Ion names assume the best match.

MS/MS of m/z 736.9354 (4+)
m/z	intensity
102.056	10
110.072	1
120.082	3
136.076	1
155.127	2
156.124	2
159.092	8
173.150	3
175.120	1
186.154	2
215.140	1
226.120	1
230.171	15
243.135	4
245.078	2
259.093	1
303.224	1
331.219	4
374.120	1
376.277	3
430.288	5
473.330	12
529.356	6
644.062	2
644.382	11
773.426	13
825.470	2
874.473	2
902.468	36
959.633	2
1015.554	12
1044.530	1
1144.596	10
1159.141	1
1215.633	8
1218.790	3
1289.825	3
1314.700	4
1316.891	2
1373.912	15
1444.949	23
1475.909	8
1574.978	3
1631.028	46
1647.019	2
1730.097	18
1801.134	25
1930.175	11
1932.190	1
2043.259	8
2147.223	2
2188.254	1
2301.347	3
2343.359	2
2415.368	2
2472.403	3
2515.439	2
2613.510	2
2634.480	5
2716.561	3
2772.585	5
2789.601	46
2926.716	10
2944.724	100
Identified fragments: 376.277 y1 +K(tmt), 473.330 y2 +P, 959.633 y4 +K(tmt)E, 1316.891 y5 +K(tmt), 1373.912 y6 +G, 1444.949 y7 +A, 1631.028 y8 +W, 1730.097 y9 +V, 1801.134 y10 +A, 1930.175 y11 +E, 644.062 y11³⁺, 2043.259 y12 +L, 2301.347 y14 +EE, 2515.439 y16 +VD, 331.219 b1 +(tmt)-T, 430.288 b2 +V, 529.356 b3 +V, 644.382 b4 +D, 773.426 b5 +E, 902.468 b6 +E, 1015.554 b7 +L, 1144.596 b8 +E, 1215.633 b9 +A, 1314.700 b10 +V, 2343.359 b15, 2472.403 b16 +E, 303.224 a1, 874.473 a6, 2944.724 prec, 215.140 int EL-CO, 243.135 int EL, 245.078 int DE, 259.093 int EE, 374.120 int DEE, 102.056 imm(E), 159.092 imm(W), 230.171 cleaved tag
Best match: (tmt)-TVVDEELEAVWAGK(tmt)K(tmt)EPK(tmt)
Match probability: 99%
Competing matches: none close
Mods: a TMT 6/10/11-plex tag on the N-terminus, a TMT 6/10/11-plex tag on K14, a TMT 6/10/11-plex tag on K15 and a TMT 6/10/11-plex tag on K18
Chemical formula: C123[13C]16H226N26[15N]4O38
Share of listed intensity explained: 79%
Bond coverage: 17 of 17
Protein match: sn-glycerol-3-phosphate-binding periplasmic protein UgpB (ugpB, Q0K995)
Location: 398-415
Species: Cupriavidus necator
Order not fixed by the main ion series: none

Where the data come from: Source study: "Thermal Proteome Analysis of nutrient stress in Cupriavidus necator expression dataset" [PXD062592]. Sampled organism(s): Cupriavidus necator H16. Sample details: strain: H16; material: cells. Protease for the digest: trypsin. Tandem mass spectra were obtained on Q Exactive. Fragment peaks have been charge-reduced to 1+ wherever their charge could be determined.